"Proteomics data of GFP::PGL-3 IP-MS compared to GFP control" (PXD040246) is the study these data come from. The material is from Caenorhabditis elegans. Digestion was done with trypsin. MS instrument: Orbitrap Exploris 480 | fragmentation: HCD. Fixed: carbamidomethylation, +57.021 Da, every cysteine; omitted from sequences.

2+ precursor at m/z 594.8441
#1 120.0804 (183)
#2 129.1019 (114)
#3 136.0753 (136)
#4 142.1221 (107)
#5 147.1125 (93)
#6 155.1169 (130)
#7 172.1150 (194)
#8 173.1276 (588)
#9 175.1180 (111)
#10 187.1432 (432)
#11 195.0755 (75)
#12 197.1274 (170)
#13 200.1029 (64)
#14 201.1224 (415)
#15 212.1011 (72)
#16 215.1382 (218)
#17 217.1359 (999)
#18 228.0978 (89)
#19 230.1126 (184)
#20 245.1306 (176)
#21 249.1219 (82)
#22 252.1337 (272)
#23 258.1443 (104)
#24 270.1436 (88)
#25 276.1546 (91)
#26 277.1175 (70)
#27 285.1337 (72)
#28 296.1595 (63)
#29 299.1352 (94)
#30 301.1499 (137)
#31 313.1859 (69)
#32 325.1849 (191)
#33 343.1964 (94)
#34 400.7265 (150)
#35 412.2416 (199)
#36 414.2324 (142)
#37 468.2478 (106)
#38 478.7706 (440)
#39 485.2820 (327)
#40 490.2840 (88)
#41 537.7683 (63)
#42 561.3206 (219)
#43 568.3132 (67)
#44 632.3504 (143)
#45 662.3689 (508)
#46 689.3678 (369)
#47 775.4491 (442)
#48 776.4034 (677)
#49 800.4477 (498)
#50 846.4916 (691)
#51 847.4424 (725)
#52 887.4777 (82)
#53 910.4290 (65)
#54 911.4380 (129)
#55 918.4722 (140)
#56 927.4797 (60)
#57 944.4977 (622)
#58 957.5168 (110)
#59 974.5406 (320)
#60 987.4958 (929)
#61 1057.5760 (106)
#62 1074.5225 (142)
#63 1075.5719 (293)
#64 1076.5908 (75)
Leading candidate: ITQAITATIEK
Confidence: near certain
Alternative assignments: n/a
PTMs: none
Chemical formula: C52H93N13O18
Calculated mass: 1187.6762 Da
Intensity explained: 35%
Cleavages seen: 9 of 10
Protein's organism: Caenorhabditis elegans
Precursor neutral mass: 1187.674 Da
Explained peaks:
#1 120.0804 (183) none
#2 129.1019 (114) y1-H2O
#3 136.0753 (136) none
#4 142.1221 (107) none
#5 147.1125 (93) y1
#6 155.1169 (130) none
#7 172.1150 (194) none
#8 173.1276 (588) none
#9 175.1180 (111) none
#10 187.1432 (432) a2
#11 195.0755 (75) none
#12 197.1274 (170) b2-H2O
#13 200.1029 (64) none
#14 201.1224 (415) none
#15 212.1011 (72) none
#16 215.1382 (218) b2
#17 217.1359 (999) none
#18 228.0978 (89) none
#19 230.1126 (184) none
#20 245.1306 (176) none
#21 249.1219 (82) none
#22 252.1337 (272) none
#23 258.1443 (104) y2-H2O
#24 270.1436 (88) none
#25 276.1546 (91) y2
#26 277.1175 (70) none
#27 285.1337 (72) none
#28 296.1595 (63) none
#29 299.1352 (94) none
#30 301.1499 (137) int TQA
#31 313.1859 (69) int QAI
#32 325.1849 (191) b3-H2O
#33 343.1964 (94) b3
#34 400.7265 (150) none
#35 412.2416 (199) none
#36 414.2324 (142) b4
#37 468.2478 (106) none
#38 478.7706 (440) y9-H2O^2+
#39 485.2820 (327) none
#40 490.2840 (88) y4
#41 537.7683 (63) none
#42 561.3206 (219) y5
#43 568.3132 (67) none
#44 632.3504 (143) none
#45 662.3689 (508) y6
#46 689.3678 (369) none
#47 775.4491 (442) y7
#48 776.4034 (677) none
#49 800.4477 (498) b8
#50 846.4916 (691) y8
#51 847.4424 (725) none
#52 887.4777 (82) none
#53 910.4290 (65) none
#54 911.4380 (129) none
#55 918.4722 (140) none
#56 927.4797 (60) none
#57 944.4977 (622) none
#58 957.5168 (110) y9-NH3
#59 974.5406 (320) y9
#60 987.4958 (929) none
#61 1057.5760 (106) y10-H2O
#62 1074.5225 (142) none
#63 1075.5719 (293) none
#64 1076.5908 (75) none